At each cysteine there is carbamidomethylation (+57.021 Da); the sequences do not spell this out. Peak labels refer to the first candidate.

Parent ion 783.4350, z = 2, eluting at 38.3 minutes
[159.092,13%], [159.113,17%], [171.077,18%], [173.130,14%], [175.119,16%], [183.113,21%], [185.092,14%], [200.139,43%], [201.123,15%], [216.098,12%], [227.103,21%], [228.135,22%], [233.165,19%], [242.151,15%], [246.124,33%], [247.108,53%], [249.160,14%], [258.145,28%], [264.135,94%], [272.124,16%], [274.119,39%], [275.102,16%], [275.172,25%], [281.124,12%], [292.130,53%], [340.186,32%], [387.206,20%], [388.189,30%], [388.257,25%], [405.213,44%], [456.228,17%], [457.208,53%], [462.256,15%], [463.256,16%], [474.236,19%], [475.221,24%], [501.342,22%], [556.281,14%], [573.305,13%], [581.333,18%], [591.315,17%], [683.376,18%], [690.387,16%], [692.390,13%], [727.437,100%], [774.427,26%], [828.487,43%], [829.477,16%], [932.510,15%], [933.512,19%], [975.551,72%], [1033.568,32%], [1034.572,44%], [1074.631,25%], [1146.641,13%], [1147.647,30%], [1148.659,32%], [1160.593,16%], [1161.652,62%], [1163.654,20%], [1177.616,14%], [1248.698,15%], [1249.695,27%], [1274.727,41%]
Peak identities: 173.130 int LS-CO, 183.113 int LS-H2O, 201.123 int LS, 227.103 int PE, 242.151 int LQ, 258.145 y2-NH3, 264.135 a2, 274.119 b2-H2O, 275.102 b2-NH3, 275.172 y2, 292.130 b2, 340.186 int PEL, 387.206 b3-H2O, 388.189 b3-NH3, 388.257 y3, 405.213 b3, 463.256 int YLSV, 474.236 b4-H2O, 475.221 b4-NH3, 501.342 y4, 573.305 b5-H2O, 581.333 y10(2+), 591.315 b5, 727.437 y6, 774.427 p-H2O(2+), 828.487 y7, 975.551 y8, 1074.631 y9, 1160.593 b10-H2O, 1161.652 y10, 1274.727 y11
Interpretation: QYLSVFTPELLQK (confidence 99%)
Modifications: none; Matched intensity: 58%; Cleavages seen: 9 of 12; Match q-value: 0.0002; Order not fixed by the main ion series: Q1-Y2, P8-E9, Q12-K13

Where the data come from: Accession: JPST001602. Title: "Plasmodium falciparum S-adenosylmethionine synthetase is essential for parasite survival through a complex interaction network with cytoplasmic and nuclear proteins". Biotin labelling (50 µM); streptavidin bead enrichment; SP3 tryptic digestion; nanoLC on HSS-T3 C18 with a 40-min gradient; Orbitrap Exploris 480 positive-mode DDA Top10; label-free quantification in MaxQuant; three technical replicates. Experimental condition: organism: Plasmodium falciparum; strain: NF54; extract: streptavidin pull-down of biotinylated proteins; method: nanoLC-MS/MS Orbitrap Exploris 480 DDA positive mode. The proteins had been digested by trypsin. MS/MS fragmentation: HCD.